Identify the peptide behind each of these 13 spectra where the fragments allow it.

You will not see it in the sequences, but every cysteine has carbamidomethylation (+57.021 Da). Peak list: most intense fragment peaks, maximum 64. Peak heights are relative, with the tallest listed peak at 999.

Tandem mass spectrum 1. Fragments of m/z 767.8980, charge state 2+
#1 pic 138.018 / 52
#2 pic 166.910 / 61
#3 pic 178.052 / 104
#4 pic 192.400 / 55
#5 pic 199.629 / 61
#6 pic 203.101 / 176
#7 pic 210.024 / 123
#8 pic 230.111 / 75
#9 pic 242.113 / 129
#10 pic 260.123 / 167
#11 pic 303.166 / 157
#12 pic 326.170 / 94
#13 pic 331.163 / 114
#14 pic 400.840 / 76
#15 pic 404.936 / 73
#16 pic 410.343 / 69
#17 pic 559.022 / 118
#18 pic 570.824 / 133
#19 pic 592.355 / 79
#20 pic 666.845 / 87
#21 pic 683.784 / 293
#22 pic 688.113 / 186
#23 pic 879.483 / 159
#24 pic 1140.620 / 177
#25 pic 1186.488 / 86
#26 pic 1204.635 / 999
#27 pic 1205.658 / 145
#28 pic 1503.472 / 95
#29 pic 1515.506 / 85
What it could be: {"TTGAPDITWGM(ox)LKK": "90%"}
Explained intensity: 53% | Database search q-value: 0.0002
Assigned peaks: 203.10 is b2; 230.11 is int(TGA); 242.11 is b3-18; 260.12 is b3; 303.17 is a4; 326.17 is int(PDI); 331.16 is b4; 592.36 is y5; 666.85 is y12^2; 879.48 is y7; 1204.64 is y10

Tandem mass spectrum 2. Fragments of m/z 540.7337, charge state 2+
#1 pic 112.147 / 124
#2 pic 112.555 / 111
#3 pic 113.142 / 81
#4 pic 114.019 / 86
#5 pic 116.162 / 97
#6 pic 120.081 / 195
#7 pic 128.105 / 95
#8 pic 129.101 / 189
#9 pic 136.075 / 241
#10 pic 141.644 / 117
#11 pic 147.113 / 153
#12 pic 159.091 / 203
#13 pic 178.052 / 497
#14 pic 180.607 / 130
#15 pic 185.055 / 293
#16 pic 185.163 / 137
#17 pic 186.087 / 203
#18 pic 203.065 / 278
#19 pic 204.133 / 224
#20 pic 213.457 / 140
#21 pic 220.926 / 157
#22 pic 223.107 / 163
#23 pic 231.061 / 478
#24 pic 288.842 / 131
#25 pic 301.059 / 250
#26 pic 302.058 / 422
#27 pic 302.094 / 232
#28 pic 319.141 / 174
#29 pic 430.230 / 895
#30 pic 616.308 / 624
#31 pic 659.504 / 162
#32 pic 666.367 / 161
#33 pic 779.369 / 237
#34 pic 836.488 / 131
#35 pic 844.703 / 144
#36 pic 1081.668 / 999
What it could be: {"DDAYWPEGK": "99%"}
Explained intensity: 42% | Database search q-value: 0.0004
Assigned peaks: 129.10 is y1-18; 136.08 is Y immonium; 147.11 is y1; 159.09 is W immonium; 203.07 is a2; 204.13 is y2; 231.06 is b2; 302.09 is b3; 430.23 is y4; 616.31 is y5; 779.37 is y6

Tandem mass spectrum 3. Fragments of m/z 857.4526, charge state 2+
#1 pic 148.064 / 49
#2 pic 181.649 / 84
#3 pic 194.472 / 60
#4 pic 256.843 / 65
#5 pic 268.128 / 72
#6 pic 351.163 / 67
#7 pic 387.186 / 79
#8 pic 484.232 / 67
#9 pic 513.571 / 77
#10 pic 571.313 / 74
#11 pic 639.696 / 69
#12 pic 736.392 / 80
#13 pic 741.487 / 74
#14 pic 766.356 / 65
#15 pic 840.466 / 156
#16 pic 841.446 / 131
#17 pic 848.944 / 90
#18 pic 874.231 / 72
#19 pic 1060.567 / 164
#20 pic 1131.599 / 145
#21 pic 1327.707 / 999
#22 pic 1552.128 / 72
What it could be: {"TPSTPVACSTPAQLKR": "90%"}
Explained intensity: 58% | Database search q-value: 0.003
Assigned peaks: 268.13 is b3-18; 387.19 is b4; 484.23 is b5; 848.94 is precursor-17^2; 1060.57 is y9; 1131.60 is y10; 1327.71 is y12

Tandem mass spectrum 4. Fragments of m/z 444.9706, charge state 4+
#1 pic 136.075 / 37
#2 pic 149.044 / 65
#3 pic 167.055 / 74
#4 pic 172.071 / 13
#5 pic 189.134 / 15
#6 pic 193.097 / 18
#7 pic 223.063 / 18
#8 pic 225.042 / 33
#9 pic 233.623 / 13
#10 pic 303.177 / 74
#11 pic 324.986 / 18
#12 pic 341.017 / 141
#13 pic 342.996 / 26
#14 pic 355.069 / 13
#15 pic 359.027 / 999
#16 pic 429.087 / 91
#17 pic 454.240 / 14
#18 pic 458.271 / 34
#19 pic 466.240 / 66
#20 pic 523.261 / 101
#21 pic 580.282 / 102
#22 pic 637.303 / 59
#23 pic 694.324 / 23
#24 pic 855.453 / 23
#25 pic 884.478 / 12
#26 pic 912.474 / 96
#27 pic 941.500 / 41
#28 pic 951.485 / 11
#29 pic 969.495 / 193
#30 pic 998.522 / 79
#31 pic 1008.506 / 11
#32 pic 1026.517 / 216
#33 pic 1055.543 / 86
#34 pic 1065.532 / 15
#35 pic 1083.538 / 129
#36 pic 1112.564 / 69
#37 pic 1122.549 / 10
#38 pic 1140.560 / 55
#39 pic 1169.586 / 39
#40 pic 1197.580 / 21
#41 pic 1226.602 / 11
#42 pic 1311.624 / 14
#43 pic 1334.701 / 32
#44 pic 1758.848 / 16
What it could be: none found

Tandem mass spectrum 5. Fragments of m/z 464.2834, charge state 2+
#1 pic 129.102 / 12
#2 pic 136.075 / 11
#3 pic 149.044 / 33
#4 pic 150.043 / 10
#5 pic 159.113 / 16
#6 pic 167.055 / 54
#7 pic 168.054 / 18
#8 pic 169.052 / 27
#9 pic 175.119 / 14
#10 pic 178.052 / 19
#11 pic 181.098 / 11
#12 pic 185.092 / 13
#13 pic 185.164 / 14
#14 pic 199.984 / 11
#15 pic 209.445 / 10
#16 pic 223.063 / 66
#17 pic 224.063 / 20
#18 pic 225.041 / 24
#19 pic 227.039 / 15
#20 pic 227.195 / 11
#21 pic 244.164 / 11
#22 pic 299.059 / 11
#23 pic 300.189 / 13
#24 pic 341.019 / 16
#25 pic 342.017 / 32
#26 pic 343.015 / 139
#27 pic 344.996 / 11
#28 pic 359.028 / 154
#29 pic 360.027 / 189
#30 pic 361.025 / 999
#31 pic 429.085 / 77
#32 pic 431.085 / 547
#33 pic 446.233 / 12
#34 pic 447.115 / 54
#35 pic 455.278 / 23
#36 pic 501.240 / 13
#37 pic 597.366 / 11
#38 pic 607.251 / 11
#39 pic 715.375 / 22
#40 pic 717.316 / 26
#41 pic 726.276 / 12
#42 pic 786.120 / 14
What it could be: unidentified

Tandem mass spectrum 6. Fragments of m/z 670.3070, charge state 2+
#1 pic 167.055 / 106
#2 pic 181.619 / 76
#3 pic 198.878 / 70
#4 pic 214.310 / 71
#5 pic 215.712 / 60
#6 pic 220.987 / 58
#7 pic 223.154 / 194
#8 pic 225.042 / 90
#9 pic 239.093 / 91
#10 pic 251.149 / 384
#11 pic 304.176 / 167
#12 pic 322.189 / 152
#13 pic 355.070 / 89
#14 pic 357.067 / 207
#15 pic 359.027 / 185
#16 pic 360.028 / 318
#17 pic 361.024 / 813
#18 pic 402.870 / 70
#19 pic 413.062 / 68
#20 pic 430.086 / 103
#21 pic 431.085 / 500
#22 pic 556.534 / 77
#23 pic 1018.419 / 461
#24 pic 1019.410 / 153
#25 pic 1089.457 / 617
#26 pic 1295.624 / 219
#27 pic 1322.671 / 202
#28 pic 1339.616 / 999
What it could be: {"HLAPTGSECPDR": "60%"}
Assigned peaks: 223.15 is a2; 251.15 is b2; 304.18 is b3-18; 322.19 is b3; 1018.42 is y9; 1089.46 is y10

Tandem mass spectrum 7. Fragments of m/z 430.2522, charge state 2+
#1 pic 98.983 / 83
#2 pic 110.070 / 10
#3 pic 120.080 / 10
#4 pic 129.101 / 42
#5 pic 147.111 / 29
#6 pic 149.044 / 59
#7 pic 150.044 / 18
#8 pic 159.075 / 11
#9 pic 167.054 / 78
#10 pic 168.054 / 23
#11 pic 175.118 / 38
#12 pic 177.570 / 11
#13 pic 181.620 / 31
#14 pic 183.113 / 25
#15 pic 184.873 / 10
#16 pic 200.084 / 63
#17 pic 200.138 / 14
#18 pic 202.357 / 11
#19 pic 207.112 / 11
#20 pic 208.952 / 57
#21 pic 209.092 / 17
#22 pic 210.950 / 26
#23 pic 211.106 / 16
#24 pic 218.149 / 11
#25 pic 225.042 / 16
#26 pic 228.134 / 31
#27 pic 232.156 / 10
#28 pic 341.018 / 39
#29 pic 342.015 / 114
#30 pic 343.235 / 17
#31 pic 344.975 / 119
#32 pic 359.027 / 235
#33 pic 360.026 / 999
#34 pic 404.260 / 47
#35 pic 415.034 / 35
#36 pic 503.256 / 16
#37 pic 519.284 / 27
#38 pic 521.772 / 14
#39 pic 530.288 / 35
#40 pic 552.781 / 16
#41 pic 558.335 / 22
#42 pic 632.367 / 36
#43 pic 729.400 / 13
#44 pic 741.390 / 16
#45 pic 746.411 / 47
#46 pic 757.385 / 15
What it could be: no peptide assigned

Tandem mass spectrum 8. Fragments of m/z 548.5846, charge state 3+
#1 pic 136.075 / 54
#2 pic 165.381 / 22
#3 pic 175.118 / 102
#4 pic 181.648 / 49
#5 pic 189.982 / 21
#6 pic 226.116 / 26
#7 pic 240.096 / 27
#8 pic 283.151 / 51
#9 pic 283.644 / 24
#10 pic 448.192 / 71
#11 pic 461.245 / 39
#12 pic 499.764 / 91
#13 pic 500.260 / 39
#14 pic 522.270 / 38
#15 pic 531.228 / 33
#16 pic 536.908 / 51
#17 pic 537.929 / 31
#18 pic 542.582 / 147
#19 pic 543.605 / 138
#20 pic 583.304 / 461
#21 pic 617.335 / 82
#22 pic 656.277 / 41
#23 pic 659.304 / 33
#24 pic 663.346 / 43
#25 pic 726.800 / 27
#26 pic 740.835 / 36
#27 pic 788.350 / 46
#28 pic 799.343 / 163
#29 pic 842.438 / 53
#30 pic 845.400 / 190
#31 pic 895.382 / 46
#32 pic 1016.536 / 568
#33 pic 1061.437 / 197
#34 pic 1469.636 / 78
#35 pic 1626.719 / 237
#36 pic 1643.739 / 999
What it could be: {"QDRFHDFDHRDR": "90%"}
Explained intensity: 57% | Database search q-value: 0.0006
Assigned peaks: 175.12 is y1; 283.15 is y4-18^2; 283.64 is y4-17^2; 531.23 is b8^2; 542.58 is precursor-18^3; 583.30 is y4; 726.80 is b11-17^2; 799.34 is b6; 845.40 is y6; 1061.44 is b8; 1469.64 is b11; 1643.74 is precursor

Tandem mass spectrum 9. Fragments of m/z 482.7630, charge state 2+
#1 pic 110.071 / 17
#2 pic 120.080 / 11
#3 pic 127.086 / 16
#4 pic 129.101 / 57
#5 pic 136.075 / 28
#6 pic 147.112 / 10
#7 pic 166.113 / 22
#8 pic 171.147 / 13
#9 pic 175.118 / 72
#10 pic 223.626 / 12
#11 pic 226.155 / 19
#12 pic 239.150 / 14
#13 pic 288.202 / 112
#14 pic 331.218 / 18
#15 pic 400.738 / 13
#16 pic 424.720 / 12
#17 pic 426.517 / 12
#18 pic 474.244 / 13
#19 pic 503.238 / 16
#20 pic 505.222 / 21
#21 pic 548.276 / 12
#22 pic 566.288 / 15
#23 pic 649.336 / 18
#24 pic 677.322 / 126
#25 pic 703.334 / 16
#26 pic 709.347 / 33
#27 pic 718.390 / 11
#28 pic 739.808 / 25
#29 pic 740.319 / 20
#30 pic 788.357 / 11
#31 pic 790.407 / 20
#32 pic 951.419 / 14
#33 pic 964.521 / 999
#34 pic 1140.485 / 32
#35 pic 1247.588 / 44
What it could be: {"VREYELR": "75%"}
Assigned peaks: 136.08 is Y immonium; 175.12 is y1; 239.15 is b2-17; 288.20 is y2; 474.24 is precursor-17^2; 548.28 is b4; 677.32 is b5; 709.35 is y5; 790.41 is b6; 964.52 is precursor

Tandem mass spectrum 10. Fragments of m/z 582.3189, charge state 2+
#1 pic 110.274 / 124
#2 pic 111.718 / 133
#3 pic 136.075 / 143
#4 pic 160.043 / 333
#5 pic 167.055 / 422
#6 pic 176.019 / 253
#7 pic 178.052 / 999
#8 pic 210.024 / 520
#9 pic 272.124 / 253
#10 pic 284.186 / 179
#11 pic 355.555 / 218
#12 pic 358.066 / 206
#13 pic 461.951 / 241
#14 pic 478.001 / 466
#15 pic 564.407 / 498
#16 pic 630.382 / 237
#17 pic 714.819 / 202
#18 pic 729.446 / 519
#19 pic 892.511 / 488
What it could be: {"DGVYVLDLAAK": "85%"}
Explained intensity: 25% | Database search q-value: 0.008
Assigned peaks: 136.08 is Y immonium; 272.12 is b3; 630.38 is y6; 729.45 is y7; 892.51 is y8

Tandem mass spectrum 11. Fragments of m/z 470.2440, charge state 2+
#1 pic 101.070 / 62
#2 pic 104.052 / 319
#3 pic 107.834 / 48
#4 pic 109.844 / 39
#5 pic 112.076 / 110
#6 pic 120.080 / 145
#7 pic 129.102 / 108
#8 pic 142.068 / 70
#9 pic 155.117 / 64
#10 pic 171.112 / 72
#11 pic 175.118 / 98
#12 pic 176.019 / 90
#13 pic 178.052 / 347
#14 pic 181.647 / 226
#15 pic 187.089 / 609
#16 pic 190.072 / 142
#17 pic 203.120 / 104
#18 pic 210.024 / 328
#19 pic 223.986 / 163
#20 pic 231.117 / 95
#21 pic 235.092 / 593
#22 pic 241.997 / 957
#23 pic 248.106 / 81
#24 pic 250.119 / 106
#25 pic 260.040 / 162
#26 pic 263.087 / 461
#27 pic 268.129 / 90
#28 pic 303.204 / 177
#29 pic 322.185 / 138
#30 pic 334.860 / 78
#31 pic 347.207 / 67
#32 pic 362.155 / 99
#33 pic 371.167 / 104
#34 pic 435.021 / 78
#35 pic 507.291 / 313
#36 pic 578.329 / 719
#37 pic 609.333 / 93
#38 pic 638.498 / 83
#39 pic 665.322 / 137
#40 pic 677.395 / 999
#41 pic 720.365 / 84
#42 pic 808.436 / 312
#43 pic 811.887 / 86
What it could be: {"MMELFIR": "30%"}
Assigned peaks: 104.05 is M immonium; 120.08 is F immonium; 175.12 is y1; 235.09 is a2; 263.09 is b2; 677.40 is y5; 808.44 is y6

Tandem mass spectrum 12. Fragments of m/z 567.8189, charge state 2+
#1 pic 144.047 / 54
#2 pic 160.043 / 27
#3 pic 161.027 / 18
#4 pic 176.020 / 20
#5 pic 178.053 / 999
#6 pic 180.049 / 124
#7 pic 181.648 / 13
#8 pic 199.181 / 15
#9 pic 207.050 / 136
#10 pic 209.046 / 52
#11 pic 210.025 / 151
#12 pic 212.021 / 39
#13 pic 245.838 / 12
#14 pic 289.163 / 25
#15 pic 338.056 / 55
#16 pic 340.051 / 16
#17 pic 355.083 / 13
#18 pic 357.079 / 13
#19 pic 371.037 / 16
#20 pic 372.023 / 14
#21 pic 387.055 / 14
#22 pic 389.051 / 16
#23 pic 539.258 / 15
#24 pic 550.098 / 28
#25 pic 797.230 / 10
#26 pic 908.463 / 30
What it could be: unknown

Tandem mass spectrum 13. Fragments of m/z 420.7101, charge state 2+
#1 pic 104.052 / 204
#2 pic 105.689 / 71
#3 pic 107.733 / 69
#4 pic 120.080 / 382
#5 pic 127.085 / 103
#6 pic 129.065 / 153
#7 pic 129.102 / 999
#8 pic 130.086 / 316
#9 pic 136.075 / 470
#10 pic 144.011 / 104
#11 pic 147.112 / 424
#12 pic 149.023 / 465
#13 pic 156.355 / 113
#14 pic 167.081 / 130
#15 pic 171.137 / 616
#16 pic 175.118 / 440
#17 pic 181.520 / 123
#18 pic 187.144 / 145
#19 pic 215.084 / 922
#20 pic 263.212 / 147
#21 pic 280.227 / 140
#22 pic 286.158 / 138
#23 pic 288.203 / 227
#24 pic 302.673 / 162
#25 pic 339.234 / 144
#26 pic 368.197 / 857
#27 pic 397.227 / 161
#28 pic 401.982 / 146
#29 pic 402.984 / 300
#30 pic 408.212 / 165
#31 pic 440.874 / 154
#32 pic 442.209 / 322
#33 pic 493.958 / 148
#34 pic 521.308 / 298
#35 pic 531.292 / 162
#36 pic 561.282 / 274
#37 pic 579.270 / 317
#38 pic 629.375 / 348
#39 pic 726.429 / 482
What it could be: no reliable match

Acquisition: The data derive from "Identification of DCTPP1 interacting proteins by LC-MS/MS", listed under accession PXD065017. The sample under study is from Homo sapiens. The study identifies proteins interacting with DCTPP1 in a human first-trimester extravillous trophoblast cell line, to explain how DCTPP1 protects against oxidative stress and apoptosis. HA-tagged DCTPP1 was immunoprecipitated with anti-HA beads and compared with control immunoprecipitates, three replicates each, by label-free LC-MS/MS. The proteins underwent trypsin digestion. Mass spectrometer used: Orbitrap Eclipse. Fragment peaks have been charge-reduced to 1+ wherever their charge could be determined.